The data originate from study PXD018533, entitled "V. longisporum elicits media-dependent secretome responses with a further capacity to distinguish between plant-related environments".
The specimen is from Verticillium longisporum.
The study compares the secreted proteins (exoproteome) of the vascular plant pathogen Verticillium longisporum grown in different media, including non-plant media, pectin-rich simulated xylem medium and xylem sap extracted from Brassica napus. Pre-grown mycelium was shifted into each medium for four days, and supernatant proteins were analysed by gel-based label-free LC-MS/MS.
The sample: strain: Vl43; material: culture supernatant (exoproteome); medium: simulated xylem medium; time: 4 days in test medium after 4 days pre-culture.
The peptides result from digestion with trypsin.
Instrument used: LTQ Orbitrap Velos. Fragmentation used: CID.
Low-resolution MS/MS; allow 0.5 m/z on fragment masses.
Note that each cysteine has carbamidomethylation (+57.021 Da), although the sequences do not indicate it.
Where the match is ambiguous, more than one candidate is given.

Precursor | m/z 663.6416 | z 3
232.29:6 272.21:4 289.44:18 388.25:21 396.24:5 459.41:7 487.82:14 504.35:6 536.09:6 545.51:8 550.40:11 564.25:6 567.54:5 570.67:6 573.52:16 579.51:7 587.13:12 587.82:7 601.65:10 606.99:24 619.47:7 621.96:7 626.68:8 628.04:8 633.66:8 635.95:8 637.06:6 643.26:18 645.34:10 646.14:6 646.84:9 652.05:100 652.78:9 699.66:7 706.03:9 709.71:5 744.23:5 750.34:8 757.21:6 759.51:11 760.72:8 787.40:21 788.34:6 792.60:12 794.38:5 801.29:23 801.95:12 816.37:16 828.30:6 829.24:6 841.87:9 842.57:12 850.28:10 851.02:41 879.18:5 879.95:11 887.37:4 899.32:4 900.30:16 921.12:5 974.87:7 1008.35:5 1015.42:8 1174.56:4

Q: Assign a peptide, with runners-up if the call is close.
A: WEDVADALDGTGWNAVGGR (99%)

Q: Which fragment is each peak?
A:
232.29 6 y2
272.21 4 y3-NH3
289.44 18 y3
388.25 21 y4
396.24 5 unknown
459.41 7 unknown
487.82 14 y10^2
504.35 6 unknown
536.09 6 unknown
545.51 8 y11^2
550.40 11 unknown
564.25 6 unknown
567.54 5 unknown
570.67 6 unknown
573.52 16 y6
579.51 7 unknown
587.13 12 unknown
587.82 7 unknown
601.65 10 unknown
606.99 24 b12-H2O^2
619.47 7 unknown
621.96 7 unknown
626.68 8 unknown
628.04 8 unknown
633.66 8 unknown
635.95 8 unknown
637.06 6 unknown
643.26 18 unknown
645.34 10 unknown
646.14 6 unknown
646.84 9 unknown
652.05 100 unknown
652.78 9 unknown
699.66 7 unknown
706.03 9 unknown
709.71 5 unknown
744.23 5 unknown
750.34 8 unknown
757.21 6 unknown
759.51 11 y7
760.72 8 unknown
787.40 21 b7
788.34 6 b7 iso1
792.60 12 b15-H2O^2
794.38 5 unknown
801.29 23 b15^2
801.95 12 unknown
816.37 16 y8
828.30 6 unknown
829.24 6 unknown
841.87 9 b16-H2O^2
842.57 12 unknown
850.28 10 unknown
851.02 41 b16^2
879.18 5 unknown
879.95 11 unknown
887.37 4 unknown
899.32 4 unknown
900.30 16 b8
921.12 5 unknown
974.87 7 unknown
1008.35 5 unknown
1015.42 8 b9
1174.56 4 unknown

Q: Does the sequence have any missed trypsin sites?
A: None were missed.

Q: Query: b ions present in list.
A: b7, b8, b9, b15 and b16.

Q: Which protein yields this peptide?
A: Putative FAD-linked oxidoreductase like protein (BN1708_013952, A0A0G4LR07), residues 131 to 149.

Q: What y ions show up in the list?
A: y2, y3, y4, y6, y7, y8, y10 and y11.